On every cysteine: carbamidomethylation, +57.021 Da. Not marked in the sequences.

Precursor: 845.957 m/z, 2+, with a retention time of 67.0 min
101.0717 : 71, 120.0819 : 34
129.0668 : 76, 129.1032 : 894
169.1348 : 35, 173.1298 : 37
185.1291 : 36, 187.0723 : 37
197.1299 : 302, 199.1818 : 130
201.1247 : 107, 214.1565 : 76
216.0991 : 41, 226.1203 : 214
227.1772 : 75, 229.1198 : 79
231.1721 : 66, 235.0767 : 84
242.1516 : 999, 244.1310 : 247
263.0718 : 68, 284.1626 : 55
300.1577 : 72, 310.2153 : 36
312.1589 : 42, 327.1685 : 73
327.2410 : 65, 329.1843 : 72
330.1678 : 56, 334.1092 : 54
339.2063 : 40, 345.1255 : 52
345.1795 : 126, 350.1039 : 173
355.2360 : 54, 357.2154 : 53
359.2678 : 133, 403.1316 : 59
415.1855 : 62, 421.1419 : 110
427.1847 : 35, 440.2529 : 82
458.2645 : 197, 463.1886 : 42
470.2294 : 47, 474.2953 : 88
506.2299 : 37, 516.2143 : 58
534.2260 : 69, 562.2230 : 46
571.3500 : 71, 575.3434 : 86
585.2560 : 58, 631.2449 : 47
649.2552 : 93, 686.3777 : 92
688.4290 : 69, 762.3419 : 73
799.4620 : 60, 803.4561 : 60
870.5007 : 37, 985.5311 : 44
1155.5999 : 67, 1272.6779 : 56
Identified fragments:
231.1721  y2 +LV
359.2678  y3 +K
474.2953  y4 +D
575.3434  y5 +T
688.4290  y6 +L
803.4561  y7 +D
129.0668  b2 +GA
242.1516  b3 +L
355.2360  b4 +L
1272.6779  y12-CH4SO
101.0717  a2
214.1565  a3
327.2410  a4
300.1577  internal DAL
312.1589  internal DLT-H2O
327.1685  internal TDK-H2O
330.1678  internal DLT
334.1092  internal M[+15.9949]DA
345.1795  internal TDK
350.1039  internal SM[+15.9949]D
357.2154  internal DKL
415.1855  internal DALD
421.1419  internal SM[+15.9949]DA
458.2645  internal LTDK
463.1886  internal LSM[+15.9949]D
Possible peptides:
1. GALLSM[+15.9949]DALDLTDKLV [0.99]
Monoisotopic mass: 1689.8859 Da; Source protein: Apoptosis-associated speck-like protein containing a CARD (PYCARD, Q9ULZ3); Location: 42-57; Protein's organism: Homo sapiens

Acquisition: Sampled organism(s): Homo sapiens. Method used for fragmentation: HCD.